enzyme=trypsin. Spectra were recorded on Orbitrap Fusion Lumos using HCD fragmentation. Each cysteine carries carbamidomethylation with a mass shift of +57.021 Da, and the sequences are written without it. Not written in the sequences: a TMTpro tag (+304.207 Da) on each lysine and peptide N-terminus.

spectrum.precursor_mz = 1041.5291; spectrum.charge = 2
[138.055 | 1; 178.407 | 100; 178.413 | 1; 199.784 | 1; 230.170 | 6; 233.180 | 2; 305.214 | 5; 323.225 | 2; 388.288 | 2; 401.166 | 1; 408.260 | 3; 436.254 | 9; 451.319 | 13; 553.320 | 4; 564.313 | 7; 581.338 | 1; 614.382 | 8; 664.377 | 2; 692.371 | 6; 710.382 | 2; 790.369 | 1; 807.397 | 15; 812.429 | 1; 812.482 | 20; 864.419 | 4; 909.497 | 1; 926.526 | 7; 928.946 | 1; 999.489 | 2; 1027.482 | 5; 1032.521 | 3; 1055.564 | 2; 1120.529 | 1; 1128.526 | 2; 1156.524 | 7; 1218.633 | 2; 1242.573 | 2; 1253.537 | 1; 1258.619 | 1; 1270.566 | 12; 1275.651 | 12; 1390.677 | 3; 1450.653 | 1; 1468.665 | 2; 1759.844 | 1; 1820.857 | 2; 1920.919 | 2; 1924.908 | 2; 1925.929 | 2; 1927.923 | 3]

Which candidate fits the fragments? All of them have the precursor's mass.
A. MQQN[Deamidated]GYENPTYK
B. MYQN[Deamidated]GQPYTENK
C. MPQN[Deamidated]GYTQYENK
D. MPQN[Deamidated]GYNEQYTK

A (MQQN[Deamidated]GYENPTYK).

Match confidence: 99%
Labelled peaks: 305.214 [cleaved tag]; 408.260 [a1+]; 436.254 [b1+]; 451.319 [y1+]; 564.313 [b2+]; 614.382 [y2+]; 664.377 [a3+]; 692.371 [b3+]; 790.369 [b4-NH3+]; 807.397 [b4+]; 812.482 [y4+]; 864.419 [b5+]; 909.497 [y5-NH3+]; 926.526 [y5+]; 999.489 [a6+]; 1027.482 [b6+]; 1032.521 [precursor-H2O++]; 1055.564 [y6+]; 1128.526 [a7+]; 1156.524 [b7+]; 1218.633 [y7+]; 1242.573 [a8+]; 1253.537 [b8-NH3+]; 1258.619 [y8-NH3+]; 1270.566 [b8+]; 1275.651 [y8+]; 1390.677 [y9+]; 1450.653 [b10-H2O+]; 1468.665 [b10+]